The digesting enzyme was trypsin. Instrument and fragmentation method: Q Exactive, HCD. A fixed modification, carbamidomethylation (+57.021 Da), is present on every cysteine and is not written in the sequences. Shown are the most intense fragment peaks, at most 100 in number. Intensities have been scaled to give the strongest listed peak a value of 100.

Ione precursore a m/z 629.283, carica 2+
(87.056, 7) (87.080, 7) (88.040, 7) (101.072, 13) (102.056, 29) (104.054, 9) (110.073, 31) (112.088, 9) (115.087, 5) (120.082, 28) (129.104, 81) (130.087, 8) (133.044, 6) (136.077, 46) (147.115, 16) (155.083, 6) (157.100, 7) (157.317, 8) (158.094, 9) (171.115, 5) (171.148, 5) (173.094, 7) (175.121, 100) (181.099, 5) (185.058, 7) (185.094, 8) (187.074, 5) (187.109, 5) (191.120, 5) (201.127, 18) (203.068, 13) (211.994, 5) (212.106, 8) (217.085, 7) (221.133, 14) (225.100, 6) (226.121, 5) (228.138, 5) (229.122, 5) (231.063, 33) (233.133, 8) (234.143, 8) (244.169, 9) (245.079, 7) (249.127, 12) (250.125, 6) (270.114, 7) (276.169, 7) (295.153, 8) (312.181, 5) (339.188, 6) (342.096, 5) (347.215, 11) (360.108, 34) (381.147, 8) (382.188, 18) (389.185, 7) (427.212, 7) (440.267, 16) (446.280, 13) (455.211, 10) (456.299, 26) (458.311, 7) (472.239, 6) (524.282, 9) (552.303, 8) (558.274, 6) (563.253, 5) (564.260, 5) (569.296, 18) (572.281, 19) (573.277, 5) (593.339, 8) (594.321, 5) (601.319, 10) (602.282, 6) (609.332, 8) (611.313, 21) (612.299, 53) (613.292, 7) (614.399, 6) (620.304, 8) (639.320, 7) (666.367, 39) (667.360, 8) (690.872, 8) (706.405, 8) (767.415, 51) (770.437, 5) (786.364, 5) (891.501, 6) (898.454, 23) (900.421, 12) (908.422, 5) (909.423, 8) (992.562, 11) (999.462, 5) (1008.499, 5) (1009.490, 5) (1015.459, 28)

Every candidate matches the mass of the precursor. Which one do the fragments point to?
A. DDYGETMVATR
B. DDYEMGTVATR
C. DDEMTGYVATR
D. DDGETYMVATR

C.

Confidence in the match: 0.99
Fragment annotation:
175.121	y1
276.169	y2
446.280	y4
666.367	y6
767.415	y7
898.454	y8
231.063	b2
360.108	b3
158.094	y1-NH3
1009.490	y9-H2O
563.253	y10-NH3++
342.096	b3-H2O
88.040	a1
203.068	a2
102.056	E immonium
104.054	M immonium
112.088	R-NH3 immonium
136.077	Y immonium